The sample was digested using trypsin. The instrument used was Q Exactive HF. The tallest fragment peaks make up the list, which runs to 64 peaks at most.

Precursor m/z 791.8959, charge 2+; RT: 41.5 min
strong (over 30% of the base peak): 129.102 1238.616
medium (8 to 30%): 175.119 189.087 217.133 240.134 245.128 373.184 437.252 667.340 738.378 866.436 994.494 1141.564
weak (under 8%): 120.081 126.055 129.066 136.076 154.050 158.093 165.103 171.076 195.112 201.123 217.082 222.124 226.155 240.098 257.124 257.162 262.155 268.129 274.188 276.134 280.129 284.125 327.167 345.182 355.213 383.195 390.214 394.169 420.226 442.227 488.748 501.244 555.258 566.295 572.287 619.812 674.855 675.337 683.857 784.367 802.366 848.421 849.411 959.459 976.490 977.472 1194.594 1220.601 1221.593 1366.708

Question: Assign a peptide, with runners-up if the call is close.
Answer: SEKPFQQATEYVR
Estimated confidence: secure

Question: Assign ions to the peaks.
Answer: {"imm. F": 120.081, "imm. Y": 136.076, "y(1)-NH3": 158.093, "y(1)": 175.119, "a(2)": 189.087, "b(2)": 217.082, "PF-CO internal": 217.133, "KP internal": 226.155, "PF internal": 245.128, "QQ internal": 257.124, "y(2)-NH3": 257.162, "y(2)": 274.188, "FQ internal": 276.134, "b(3)-H2O": 327.167, "PFQ internal": 373.184, "y(3)-NH3": 420.226, "y(3)": 437.252, "b(4)": 442.227, "y(8)-H2O^2": 488.748, "PFQQ internal": 501.244, "y(4)": 566.295, "PFQQA internal": 572.287, "y(10)^2": 619.812, "y(5)": 667.340, "y(11)-H2O^2": 674.855, "y(11)^2": 683.857, "y(6)": 738.378, "y(7)-H2O": 848.421, "y(7)-NH3": 849.411, "y(7)": 866.436, "y(8)-H2O": 976.490, "y(8)-NH3": 977.472, "y(8)": 994.494, "y(9)": 1141.564, "y(10)-H2O": 1220.601, "y(10)-NH3": 1221.593, "y(10)": 1238.616, "y(11)": 1366.708}

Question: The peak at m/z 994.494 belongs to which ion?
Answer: The ion y(8) gives the peak at m/z 994.494; it corresponds to the last 8 residues (QQATEYVR), charge 1+.

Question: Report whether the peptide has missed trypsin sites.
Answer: No, none.